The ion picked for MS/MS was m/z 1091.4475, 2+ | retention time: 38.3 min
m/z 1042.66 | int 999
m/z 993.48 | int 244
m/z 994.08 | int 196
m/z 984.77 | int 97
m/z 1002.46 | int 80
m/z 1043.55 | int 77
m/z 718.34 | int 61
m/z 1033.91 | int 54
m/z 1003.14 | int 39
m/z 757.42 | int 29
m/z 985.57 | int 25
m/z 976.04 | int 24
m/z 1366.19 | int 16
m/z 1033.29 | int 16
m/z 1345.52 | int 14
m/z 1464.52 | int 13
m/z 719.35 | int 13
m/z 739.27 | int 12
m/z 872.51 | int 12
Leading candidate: RGLLYDS(ph)S(ph)EEDEERPAR
Reliability: high
Modified residues: phosphorylation on S7 and phosphorylation on S8
Chemical formula: C83H134N26O39P2
Theoretical neutral mass: 2180.8777 Da
Explained intensity: 61%
Bond coverage: 4 of 16
Organism: Mus musculus
Annotated peaks: 718.34: b6 | 719.35: b6+i | 757.42: y6 | 872.51: y7 | 976.04: y15-H2O(2+) | 984.77: y15(2+) | 1042.66: parent-H3PO4(2+)

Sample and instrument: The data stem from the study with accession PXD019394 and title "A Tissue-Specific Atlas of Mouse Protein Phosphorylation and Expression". The sample under study is from Mus musculus. Conditions of this sample: run type: fraction series; material: testis; extract: phosphopeptides, SCX-IMAC enrichment; fraction: 11. The proteins had been digested by trypsin. How were the spectra acquired? On LTQ Orbitrap, using CID. Fragment tolerance: 0.5 m/z.